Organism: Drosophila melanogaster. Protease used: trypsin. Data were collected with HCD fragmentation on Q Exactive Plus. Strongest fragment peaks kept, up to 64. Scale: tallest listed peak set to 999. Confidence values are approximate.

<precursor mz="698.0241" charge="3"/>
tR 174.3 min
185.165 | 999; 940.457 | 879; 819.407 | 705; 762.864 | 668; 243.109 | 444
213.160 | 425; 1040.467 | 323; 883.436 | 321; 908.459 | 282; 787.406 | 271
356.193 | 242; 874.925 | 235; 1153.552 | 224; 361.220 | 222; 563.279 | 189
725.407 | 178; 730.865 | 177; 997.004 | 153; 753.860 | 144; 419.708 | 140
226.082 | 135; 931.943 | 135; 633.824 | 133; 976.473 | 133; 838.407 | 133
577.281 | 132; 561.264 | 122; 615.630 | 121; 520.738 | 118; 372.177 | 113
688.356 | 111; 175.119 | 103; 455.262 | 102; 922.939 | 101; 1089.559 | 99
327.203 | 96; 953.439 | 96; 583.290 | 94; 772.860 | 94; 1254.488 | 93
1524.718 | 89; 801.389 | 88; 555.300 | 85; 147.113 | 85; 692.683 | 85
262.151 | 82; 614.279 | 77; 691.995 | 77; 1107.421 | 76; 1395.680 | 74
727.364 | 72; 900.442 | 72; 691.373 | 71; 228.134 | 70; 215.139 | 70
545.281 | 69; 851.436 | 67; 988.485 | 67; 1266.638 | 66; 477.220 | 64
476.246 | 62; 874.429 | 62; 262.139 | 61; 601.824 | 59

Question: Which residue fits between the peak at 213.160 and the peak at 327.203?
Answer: The separation is 114.043, consistent with asparagine (N) at residue mass 114.043.

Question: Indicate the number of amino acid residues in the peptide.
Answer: It has 18 residues.

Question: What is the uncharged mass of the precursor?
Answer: Neutral mass: 2091.050 Da; formula: (m/z − 1.00728) × 3.

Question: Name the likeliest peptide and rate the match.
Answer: VLNQLEELLSDM(ox)KSDVSR (99%)

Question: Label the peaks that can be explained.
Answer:
185.165: a2
940.457: y16 2+
819.407: y14 2+
762.864: y13 2+
243.109: int(NQ)
213.160: b2
1040.467: y9
883.436: y15 2+
908.459: y16-CH4SO 2+
787.406: y14-CH4SO 2+
356.193: int(LNQ)
874.925: y15-NH3 2+
1153.552: y10
361.220: y3
563.279: y5
730.865: y13-CH4SO 2+
997.004: y17 2+
753.860: y13-H2O 2+
419.708: y7 2+
931.943: y16-NH3 2+
633.824: y11 2+
976.473: y9-CH4SO
838.407: y7
577.281: y10 2+
520.738: y9 2+
372.177: int(LEE)
175.119: y1
455.262: b4
1089.559: y10-CH4SO
327.203: b3
953.439: y8
1524.718: y13
262.151: y2
1395.680: y12
691.373: y6
228.134: int(LN)
545.281: y10-CH4SO 2+
851.436: y15-CH4SO 2+
988.485: y17-NH3 2+
1266.638: y11
477.220: y8 2+
476.246: y4
874.429: y15-H2O 2+
601.824: y11-CH4SO 2+

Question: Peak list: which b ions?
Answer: b2, b3 and b4.

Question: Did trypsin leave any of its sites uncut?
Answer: No cut occurred after K13, so the count is 1.

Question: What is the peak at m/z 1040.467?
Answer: m/z 1040.467 represents y9, namely the last 9 residues (SDMKSDVSR), charge 1+.